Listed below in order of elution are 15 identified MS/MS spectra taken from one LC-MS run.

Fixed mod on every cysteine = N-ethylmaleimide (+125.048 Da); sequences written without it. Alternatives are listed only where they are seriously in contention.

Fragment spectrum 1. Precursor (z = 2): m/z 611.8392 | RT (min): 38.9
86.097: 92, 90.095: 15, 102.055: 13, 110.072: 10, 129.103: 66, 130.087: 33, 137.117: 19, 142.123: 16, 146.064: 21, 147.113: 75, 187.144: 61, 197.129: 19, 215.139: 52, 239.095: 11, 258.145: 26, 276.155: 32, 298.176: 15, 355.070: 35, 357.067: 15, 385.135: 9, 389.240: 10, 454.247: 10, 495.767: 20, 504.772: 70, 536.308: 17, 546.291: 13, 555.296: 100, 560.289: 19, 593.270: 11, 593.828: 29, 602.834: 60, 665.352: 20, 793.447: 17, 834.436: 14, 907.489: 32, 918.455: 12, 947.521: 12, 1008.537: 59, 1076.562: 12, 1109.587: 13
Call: LTTNKEFLEK
Est. probability: 99%
Molecular formula: C55H91N13O18 | Calculated monoisotopic mass: 1221.6605 Da | Bonds covered: 9 of 9 | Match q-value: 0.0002 | Protein: Pyruvate kinase (Pyk, O62619) | Organism: Drosophila melanogaster | Precursor neutral mass: 1221.664 Da
Fragment assignments:
ion	m/z
immonium L/I	86.097
immonium E	102.055
y1-H2O	129.103
y1-NH3	130.087
y1	147.113
a2	187.144
b2-H2O	197.129
b2	215.139
y2-H2O	258.145
y2	276.155
b3-H2O	298.176
y3	389.240
y7 2+	454.247
y8-H2O 2+	495.767
y8 2+	504.772
y4	536.308
y9-H2O 2+	546.291
y9 2+	555.296
precursor-H2O 2+	602.834
y5	665.352
y6	793.447
b7	834.436
y7	907.489
b8	947.521
y8	1008.537
b9	1076.562
y9	1109.587

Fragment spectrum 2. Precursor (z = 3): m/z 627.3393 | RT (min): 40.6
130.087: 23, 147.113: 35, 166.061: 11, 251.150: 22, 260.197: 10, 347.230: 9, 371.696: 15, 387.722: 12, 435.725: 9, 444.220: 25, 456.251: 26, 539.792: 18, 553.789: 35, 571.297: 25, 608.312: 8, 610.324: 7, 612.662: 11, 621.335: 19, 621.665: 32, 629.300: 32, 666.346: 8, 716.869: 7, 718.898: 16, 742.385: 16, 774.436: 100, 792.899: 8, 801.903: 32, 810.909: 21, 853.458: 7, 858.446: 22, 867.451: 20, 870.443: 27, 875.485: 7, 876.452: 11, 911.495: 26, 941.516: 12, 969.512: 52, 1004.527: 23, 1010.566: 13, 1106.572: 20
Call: RTADGQLQVHPQTTSLK
Est. probability: 99%
Molecular formula: C79H134N26O27 | Calculated monoisotopic mass: 1878.9912 Da | Bonds covered: 11 of 16 | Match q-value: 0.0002 | Protein: Inositol-3-phosphate synthase (Inos, O97477) | Organism: Drosophila melanogaster | Precursor neutral mass: 1878.996 Da
Fragment assignments:
ion	m/z
y1-NH3	130.087
y1	147.113
y2	260.197
y3	347.230
b7 2+	371.696
y7 2+	387.722
b8 2+	435.725
b4	444.220
y8 2+	456.251
b10 2+	553.789
precursor-H2O 3+	621.335
precursor-NH3 3+	621.665
b6	629.300
b12 2+	666.346
b13 2+	716.869
y13 2+	718.898
b7	742.385
y7	774.436
b15-H2O 2+	801.903
b15 2+	810.909
b16-H2O 2+	858.446
b16 2+	867.451
b8	870.443
y8	911.495
a9	941.516
b9	969.512
y9	1010.566
b10	1106.572

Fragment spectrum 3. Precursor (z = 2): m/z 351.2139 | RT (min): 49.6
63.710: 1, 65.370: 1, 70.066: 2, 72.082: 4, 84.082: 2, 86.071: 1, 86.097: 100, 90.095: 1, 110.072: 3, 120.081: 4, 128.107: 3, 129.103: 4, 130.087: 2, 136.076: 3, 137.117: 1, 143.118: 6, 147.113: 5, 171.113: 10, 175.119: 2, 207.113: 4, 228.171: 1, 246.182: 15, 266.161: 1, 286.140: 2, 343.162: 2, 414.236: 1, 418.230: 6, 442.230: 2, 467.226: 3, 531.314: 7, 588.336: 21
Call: LGLGDVK
Est. probability: 99%
Molecular formula: C31H56N8O10 | Calculated monoisotopic mass: 700.4119 Da | Bonds covered: 5 of 6 | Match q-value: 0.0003 | Protein: Regulator of chromosome condensation (Rcc1, P25171) | Organism: Drosophila melanogaster | Precursor neutral mass: 700.413 Da
Fragment assignments:
ion	m/z
immonium V	72.082
immonium K-NH3	84.082
immonium L/I	86.097
y1-H2O	129.103
y1-NH3	130.087
a2	143.118
y1	147.113
b2	171.113
y2-H2O	228.171
y2	246.182
y5 2+	266.161
LGD internal	286.140
GLGD internal	343.162
y4	418.230
y5	531.314
y6	588.336

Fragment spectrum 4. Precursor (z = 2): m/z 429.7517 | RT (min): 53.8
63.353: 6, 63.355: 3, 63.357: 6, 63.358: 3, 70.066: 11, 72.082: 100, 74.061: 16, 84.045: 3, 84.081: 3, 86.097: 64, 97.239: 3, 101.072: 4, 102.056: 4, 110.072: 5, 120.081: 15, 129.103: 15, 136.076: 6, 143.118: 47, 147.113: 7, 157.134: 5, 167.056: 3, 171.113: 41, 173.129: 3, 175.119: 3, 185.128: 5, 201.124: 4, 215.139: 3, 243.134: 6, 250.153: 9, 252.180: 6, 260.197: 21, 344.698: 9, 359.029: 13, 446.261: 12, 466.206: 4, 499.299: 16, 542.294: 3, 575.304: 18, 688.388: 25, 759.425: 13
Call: VAIEADLK
Est. probability: 99%
Molecular formula: C38H67N9O13 | Calculated monoisotopic mass: 857.4858 Da | Bonds covered: 6 of 7 | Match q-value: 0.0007 | Precursor neutral mass: 857.489 Da
Fragment assignments:
ion	m/z
immonium V	72.082
immonium E-H2O	84.045
immonium K-NH3	84.081
immonium L/I	86.097
immonium E	102.056
y1-H2O	129.103
a2	143.118
y1	147.113
AI-CO internal	157.134
b2	171.113
AI internal	185.128
IE-CO internal	215.139
IE internal	243.134
y2	260.197
y6 2+	344.698
y4	446.261
y5	575.304
y6	688.388
y7	759.425

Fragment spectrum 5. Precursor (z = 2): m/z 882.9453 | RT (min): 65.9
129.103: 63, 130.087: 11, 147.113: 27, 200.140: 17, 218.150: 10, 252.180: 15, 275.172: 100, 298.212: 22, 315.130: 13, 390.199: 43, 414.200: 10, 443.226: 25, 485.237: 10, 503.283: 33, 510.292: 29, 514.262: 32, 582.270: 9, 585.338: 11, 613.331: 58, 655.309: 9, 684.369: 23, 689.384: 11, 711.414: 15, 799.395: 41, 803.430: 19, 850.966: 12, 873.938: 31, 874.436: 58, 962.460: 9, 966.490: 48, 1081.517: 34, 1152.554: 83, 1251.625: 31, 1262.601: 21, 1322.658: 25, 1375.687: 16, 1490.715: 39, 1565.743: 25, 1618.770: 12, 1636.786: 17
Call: KAGGEAVADYNSVIDGAK
Est. probability: 99%
Molecular formula: C75H121N21O28 | Calculated monoisotopic mass: 1763.8690 Da | Bonds covered: 15 of 17 | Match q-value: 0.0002 | Protein: Peroxisomal multifunctional enzyme type 2 (Mfe2, Q9VXJ0) | Organism: Drosophila melanogaster | Precursor neutral mass: 1763.876 Da
Fragment assignments:
ion	m/z
y1-H2O	129.103
y1-NH3	130.087
y1	147.113
b2	200.140
y2	218.150
y3	275.172
AGGE internal	315.130
y4	390.199
b5	443.226
y5	503.283
b6	514.262
b12 2+	582.270
a7	585.338
b7	613.331
b8	684.369
y7	689.384
b9	799.395
y8	803.430
precursor-H2O 2+	873.938
precursor-NH3 2+	874.436
b10	962.460
y9	966.490
y10	1081.517
y11	1152.554
y12	1251.625
b13	1262.601
y13	1322.658
b14	1375.687
b15	1490.715
y16	1565.743
b17	1618.770
y17	1636.786

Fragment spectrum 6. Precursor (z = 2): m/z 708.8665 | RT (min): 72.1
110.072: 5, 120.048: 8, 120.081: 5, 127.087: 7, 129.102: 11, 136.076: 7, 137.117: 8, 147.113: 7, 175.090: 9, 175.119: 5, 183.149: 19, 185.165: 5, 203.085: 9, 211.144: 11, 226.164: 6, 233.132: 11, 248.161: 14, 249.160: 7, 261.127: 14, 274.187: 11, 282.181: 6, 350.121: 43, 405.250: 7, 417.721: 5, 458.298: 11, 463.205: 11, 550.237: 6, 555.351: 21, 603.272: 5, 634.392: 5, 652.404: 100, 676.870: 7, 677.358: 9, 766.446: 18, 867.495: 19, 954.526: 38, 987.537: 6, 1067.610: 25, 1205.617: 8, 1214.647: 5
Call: AMM(ox)LSTNPPPITK
Est. probability: 99%
Molecular formula: C61H105N15O19S2 | Calculated monoisotopic mass: 1415.7153 Da | Bonds covered: 10 of 12 | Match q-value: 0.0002 | Protein: IGF-II mRNA-binding protein, isoform L (Imp, M9NF14) | Organism: Drosophila melanogaster | Precursor neutral mass: 1415.718 Da
Fragment assignments:
ion	m/z
y1-H2O	129.102
y1	147.113
a2	175.090
PI-CO internal	183.149
b2	203.085
PI internal	211.144
M(ox)L-CO internal	233.132
y2	248.161
M(ox)L internal	261.127
b3	350.121
PPPI internal	405.250
y4	458.298
b4	463.205
b5	550.237
y5	555.351
y6-H2O	634.392
y6	652.404
precursor-CH4SO 2+	676.870
y7	766.446
y8	867.495
y9	954.526
y10	1067.610
y11	1214.647

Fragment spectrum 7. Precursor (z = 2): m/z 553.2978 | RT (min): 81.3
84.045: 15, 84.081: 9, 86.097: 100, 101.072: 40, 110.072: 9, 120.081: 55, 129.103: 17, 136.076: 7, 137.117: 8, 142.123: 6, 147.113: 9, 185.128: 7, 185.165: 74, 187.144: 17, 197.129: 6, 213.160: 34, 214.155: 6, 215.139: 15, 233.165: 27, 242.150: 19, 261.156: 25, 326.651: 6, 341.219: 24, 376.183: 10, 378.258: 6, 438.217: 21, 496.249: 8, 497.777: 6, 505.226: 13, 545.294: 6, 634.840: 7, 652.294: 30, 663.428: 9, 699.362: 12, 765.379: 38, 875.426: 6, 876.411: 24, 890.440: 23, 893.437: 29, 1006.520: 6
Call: VLQLFEDNK
Est. probability: 99%
Molecular formula: C50H80N12O16 | Calculated monoisotopic mass: 1104.5815 Da | Bonds covered: 8 of 8 | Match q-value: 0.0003 | Precursor neutral mass: 1104.581 Da
Fragment assignments:
ion	m/z
immonium E-H2O	84.045
immonium K-NH3	84.081
immonium L/I	86.097
immonium Q	101.072
immonium F	120.081
y1-H2O	129.103
y1	147.113
a2	185.165
b2	213.160
LQ-CO internal	214.155
LQ internal	242.150
y2	261.156
y5 2+	326.651
b3	341.219
y3	376.183
y7-H2O 2+	438.217
y4	505.226
y5	652.294
y6	765.379
y7-H2O	875.426
y7-NH3	876.411
y7	893.437
y8	1006.520

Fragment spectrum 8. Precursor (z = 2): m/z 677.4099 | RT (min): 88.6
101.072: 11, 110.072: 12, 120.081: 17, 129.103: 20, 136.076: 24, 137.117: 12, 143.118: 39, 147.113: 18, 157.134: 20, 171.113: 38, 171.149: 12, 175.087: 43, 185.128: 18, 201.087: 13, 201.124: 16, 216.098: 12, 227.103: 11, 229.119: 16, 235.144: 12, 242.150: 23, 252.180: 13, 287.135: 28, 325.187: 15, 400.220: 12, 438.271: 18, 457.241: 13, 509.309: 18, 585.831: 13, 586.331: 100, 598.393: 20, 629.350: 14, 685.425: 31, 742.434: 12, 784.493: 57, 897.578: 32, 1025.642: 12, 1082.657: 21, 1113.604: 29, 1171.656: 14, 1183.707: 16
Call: AVTGGAIVSPQLIK
Est. probability: 99%
Molecular formula: C61H108N16O18 | Calculated monoisotopic mass: 1352.8028 Da | Bonds covered: 8 of 13 | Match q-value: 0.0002 | Protein: Medium-chain acyl-CoA ligase ACSF2, mitochondrial (Acsf2, Q9VMR6) | Organism: Drosophila melanogaster | Precursor neutral mass: 1352.805 Da
Fragment assignments:
ion	m/z
immonium Q	101.072
y1-H2O	129.103
a2	143.118
y1	147.113
b2	171.113
TGG internal	216.098
GAI internal	242.150
TGGA internal	287.135
b6	457.241
y5	598.393
y6	685.425
y7	784.493
y8	897.578
y10	1025.642
y11	1082.657
y12	1183.707

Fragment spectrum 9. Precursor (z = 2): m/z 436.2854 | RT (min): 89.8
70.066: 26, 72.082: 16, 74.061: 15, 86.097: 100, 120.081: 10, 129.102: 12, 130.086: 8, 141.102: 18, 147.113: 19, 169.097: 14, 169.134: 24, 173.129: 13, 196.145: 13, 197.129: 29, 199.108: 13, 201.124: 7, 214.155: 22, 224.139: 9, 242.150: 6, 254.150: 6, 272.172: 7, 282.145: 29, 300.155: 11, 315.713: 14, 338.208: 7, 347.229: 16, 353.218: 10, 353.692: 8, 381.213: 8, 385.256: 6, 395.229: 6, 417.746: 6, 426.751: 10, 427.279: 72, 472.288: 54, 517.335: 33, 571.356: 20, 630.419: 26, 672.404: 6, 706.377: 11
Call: QILGLSLK
Est. probability: 90%
Molecular formula: C40H74N10O11 | Calculated monoisotopic mass: 870.5539 Da | Bonds covered: 4 of 7 | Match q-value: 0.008 | Protein: Probable methylcrotonoyl-CoA carboxylase beta chain, mitochondrial (Mccc2, Q9V9A7) | Organism: Drosophila melanogaster | Precursor neutral mass: 870.556 Da
Fragment assignments:
ion	m/z
immonium L/I	86.097
y1-H2O	129.102
y1-NH3	130.086
y1	147.113
LS-CO internal	173.129
LS internal	201.124
a2	214.155
b2-H2O	224.139
b2	242.150
y6 2+	315.713
b3-NH3	338.208
y3	347.229
b4-NH3	395.229
precursor-H2O 2+	427.279
y5	517.335
y6	630.419

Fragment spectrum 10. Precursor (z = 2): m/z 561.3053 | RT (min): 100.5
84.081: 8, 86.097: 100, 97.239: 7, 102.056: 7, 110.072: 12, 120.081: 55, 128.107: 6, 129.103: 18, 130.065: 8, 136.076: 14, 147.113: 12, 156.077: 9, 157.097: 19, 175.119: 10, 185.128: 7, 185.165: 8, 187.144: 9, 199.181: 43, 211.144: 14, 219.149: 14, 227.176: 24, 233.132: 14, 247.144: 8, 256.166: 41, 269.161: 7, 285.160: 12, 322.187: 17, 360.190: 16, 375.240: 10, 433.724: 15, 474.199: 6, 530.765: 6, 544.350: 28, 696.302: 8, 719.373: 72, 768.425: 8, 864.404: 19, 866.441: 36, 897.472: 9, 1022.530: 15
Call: VGVFPDNFVK
Est. probability: 99%
Molecular formula: C54H80N12O14 | Calculated monoisotopic mass: 1120.5917 Da | Bonds covered: 5 of 9 | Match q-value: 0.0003 | Protein: CIN85 and CD2AP related, isoform J (cindr, A0A0B4KI34) | Organism: Drosophila melanogaster | Precursor neutral mass: 1120.596 Da
Fragment assignments:
ion	m/z
immonium K-NH3	84.081
immonium F	120.081
a2	129.103
y1	147.113
b2	157.097
b3	256.166
y6 2+	360.190
y3-H2O	375.240
y7 2+	433.724
FPDN internal	474.199
y6	719.373
y7	866.441
y9	1022.530

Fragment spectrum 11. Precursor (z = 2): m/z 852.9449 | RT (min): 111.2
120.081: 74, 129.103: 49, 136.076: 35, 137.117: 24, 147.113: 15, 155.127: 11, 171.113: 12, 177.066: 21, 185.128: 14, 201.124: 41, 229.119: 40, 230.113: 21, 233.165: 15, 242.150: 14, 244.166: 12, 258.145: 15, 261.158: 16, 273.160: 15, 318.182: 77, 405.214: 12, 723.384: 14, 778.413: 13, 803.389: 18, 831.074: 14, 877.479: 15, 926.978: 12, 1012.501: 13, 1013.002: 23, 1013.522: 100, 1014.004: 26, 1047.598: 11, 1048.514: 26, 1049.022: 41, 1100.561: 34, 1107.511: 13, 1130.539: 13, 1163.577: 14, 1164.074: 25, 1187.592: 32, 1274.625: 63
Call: GLFISSSPLGNEELNK
Est. probability: 99%
Molecular formula: C75H121N19O26 | Calculated monoisotopic mass: 1703.8730 Da | Bonds covered: 9 of 15 | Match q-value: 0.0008 | Protein: Rab proteins geranylgeranyltransferase component A (Rep, Q9V8W3) | Organism: Drosophila melanogaster | Precursor neutral mass: 1703.875 Da
Fragment assignments:
ion	m/z
immonium F	120.081
y1-H2O	129.103
y1	147.113
b2	171.113
IS internal	201.124
y2	261.158
b3	318.182
y7	803.389
y9	1013.522
y10	1100.561
y11	1187.592
y12	1274.625

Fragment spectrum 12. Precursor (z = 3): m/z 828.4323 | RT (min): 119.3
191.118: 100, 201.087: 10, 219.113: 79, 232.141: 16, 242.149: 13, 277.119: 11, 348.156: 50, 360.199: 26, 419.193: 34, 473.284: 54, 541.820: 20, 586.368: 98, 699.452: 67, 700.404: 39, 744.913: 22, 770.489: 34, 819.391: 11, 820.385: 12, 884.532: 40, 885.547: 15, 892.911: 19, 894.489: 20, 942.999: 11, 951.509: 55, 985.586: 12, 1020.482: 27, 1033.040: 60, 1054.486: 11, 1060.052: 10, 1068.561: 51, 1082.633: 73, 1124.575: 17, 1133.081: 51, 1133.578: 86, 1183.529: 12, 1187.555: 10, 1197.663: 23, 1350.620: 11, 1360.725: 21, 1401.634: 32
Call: AFEAYNEGLKYDPTNAILLQGR
Est. probability: 90%
Molecular formula: C112H171N29O35 | Calculated monoisotopic mass: 2482.2492 Da | Bonds covered: 17 of 21 | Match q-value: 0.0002 | Protein: Stress-induced-phosphoprotein 1 (Stip1, Q9VPN5) | Organism: Drosophila melanogaster | Precursor neutral mass: 2482.275 Da
Fragment assignments:
ion	m/z
a2	191.118
EA internal	201.087
b2	219.113
y2	232.141
LQ internal	242.149
FE internal	277.119
b3	348.156
y3	360.199
b4	419.193
y4	473.284
y10 2+	541.820
y5	586.368
y6	699.452
y13 2+	744.913
y7	770.489
y8	884.532
b16 2+	892.911
y16 2+	894.489
y17-NH3 2+	942.999
y17 2+	951.509
y9	985.586
y18 2+	1033.040
y19-NH3 2+	1060.052
y19 2+	1068.561
y10	1082.633
y20-NH3 2+	1124.575
y20 2+	1133.081
y20 2+ isotope	1133.578
y11	1197.663
y12	1360.725
b12	1401.634

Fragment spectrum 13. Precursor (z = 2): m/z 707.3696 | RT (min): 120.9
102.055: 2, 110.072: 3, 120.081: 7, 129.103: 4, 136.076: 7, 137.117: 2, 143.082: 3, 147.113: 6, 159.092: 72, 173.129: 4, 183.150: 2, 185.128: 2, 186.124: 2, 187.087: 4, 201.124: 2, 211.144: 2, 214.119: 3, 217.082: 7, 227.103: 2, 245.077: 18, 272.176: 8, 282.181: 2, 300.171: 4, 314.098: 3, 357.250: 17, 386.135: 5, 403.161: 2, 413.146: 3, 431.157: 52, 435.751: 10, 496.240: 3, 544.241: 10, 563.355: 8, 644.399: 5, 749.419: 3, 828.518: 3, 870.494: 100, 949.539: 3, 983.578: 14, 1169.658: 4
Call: DEWLPESSLPIK
Est. probability: 99%
Molecular formula: C65H100N14O21 | Calculated monoisotopic mass: 1412.7187 Da | Bonds covered: 6 of 11 | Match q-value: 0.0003 | Protein: serine--tRNA ligase (SerRS, Q9VQL1) | Organism: Drosophila melanogaster | Precursor neutral mass: 1412.725 Da
Fragment assignments:
ion	m/z
immonium E	102.055
y1-H2O	129.103
y1	147.113
immonium W	159.092
SL-CO internal	173.129
LP-CO internal	183.150
SL internal	201.124
LP internal	211.144
a2	217.082
PE internal	227.103
b2	245.077
WL-CO internal	272.176
WL internal	300.171
y3	357.250
a3	403.161
b3-H2O	413.146
b3	431.157
y8 2+	435.751
b4	544.241
y6	644.399
y8	870.494
y9	983.578
y10	1169.658

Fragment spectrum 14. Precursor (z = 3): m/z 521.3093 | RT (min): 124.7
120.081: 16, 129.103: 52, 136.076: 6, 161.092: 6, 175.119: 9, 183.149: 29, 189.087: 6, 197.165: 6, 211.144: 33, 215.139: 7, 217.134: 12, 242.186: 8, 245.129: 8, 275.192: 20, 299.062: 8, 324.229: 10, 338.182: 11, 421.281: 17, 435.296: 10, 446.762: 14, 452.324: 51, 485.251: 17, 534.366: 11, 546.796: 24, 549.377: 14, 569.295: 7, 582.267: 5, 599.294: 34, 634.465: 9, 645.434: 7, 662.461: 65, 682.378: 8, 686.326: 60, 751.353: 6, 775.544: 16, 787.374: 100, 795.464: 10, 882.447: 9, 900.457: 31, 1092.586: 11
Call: KLPLPLLTSNFYR
Est. probability: 99%
Molecular formula: C75H120N18O18 | Calculated monoisotopic mass: 1560.9028 Da | Bonds covered: 10 of 12 | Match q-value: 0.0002 | Protein: Ligatin (eIF2D, Q9GU72) | Organism: Drosophila melanogaster | Precursor neutral mass: 1560.906 Da
Fragment assignments:
ion	m/z
immonium F	120.081
immonium Y	136.076
TS-CO internal	161.092
y1	175.119
LP-CO internal	183.149
TS internal	189.087
LP internal	211.144
LT internal	215.139
b2	242.186
b5 2+	275.192
LPL internal	324.229
y2	338.182
LPLP internal	421.281
b4-NH3	435.296
b4	452.324
y3	485.251
PLPLL internal	534.366
y9-H2O 2+	546.796
b5	549.377
y4-NH3	582.267
y4	599.294
a6	634.465
b6-NH3	645.434
b6	662.461
y5	686.326
b7	775.544
y6	787.374
y7-H2O	882.447
y7	900.457
y9-H2O	1092.586

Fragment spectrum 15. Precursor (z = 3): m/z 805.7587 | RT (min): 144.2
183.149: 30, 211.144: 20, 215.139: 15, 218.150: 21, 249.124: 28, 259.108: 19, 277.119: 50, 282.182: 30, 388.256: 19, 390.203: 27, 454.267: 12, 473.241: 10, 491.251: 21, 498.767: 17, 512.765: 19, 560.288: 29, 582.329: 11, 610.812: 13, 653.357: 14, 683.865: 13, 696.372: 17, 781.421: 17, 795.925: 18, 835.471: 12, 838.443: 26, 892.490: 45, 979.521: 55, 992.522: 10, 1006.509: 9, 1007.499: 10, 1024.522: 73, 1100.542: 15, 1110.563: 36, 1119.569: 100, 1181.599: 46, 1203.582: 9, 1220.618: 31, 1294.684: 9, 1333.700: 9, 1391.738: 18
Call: APTAIQAQGWPIAMSGSNFVGIAK
Est. probability: 98%
Molecular formula: C109H171N29O31S | Calculated monoisotopic mass: 2414.2417 Da | Bonds covered: 14 of 23 | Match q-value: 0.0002 | Precursor neutral mass: 2414.254 Da
Fragment assignments:
ion	m/z
PI-CO internal	183.149
PI internal	211.144
y2	218.150
PIA internal	282.182
y4	388.256
b5	454.267
b6	582.329
b7	653.357
y14 2+	696.372
b8	781.421
y8	835.471
b9	838.443
y9	892.490
y10	979.521
b10-H2O	1006.509
b10-NH3	1007.499
b10	1024.522
y11	1110.563
y12	1181.599
y13	1294.684
y14	1391.738

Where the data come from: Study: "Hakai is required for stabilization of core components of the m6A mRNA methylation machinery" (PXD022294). The sample was obtained from Drosophila melanogaster. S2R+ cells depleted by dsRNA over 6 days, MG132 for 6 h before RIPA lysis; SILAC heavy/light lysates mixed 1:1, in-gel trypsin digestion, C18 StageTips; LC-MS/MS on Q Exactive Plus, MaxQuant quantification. The sample: strain: S2R+; material: cells; silac mix: Hakai knockdown (heavy) vs lacZ control knockdown (light), forward. The peptides come from proteins digested with trypsin. The peptide ions were fragmented by HCD; the mass spectrometer was Q Exactive Plus.